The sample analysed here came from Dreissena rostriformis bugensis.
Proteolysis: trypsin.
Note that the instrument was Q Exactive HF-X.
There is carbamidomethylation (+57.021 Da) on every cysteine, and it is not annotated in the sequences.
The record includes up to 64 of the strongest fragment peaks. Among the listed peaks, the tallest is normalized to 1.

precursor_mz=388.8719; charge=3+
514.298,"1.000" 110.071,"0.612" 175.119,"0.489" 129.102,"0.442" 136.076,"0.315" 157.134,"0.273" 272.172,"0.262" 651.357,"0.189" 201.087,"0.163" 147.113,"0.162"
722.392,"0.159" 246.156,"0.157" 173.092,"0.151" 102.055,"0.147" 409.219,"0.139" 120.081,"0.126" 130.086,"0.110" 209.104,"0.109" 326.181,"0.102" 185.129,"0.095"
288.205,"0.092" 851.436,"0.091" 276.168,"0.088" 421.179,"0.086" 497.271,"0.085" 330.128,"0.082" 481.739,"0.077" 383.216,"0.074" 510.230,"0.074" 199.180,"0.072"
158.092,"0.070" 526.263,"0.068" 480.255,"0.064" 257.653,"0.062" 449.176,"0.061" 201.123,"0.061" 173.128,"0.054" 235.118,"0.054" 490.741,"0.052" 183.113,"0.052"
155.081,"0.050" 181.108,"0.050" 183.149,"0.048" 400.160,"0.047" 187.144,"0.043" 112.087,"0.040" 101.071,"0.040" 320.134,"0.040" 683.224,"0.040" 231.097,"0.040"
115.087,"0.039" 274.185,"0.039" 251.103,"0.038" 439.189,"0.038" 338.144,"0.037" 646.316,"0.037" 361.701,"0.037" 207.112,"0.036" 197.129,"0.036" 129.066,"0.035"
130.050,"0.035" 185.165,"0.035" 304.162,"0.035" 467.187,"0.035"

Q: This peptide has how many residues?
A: 10 amino acid residues.

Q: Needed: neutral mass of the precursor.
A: It comes to 1163.594 Da, via (m/z − 1.00728) × 3.

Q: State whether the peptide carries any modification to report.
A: No reportable modification.

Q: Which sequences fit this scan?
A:
* LAEEAHPLER [secure]

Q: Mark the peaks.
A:
175.119 y1
304.162 y2
514.298 y4
257.653 y4^2
651.357 y5
326.181 y5^2
722.392 y6
361.701 y6^2
851.436 y7
490.741 y8^2
526.263 y9^2
185.129 b2
158.092 y1-NH3
497.271 y4-NH3
481.739 y8-H2O^2
157.134 a2
173.092 int. AE-CO
181.108 int. AH-CO
201.087 int. AE
209.104 int. AH
235.118 int. HP
320.134 int. EAH-H2O
330.128 int. AEE
338.144 int. EAH
467.187 int. EEAH
102.055 imm(E)
110.071 imm(H)
112.087 imm(R-NH3)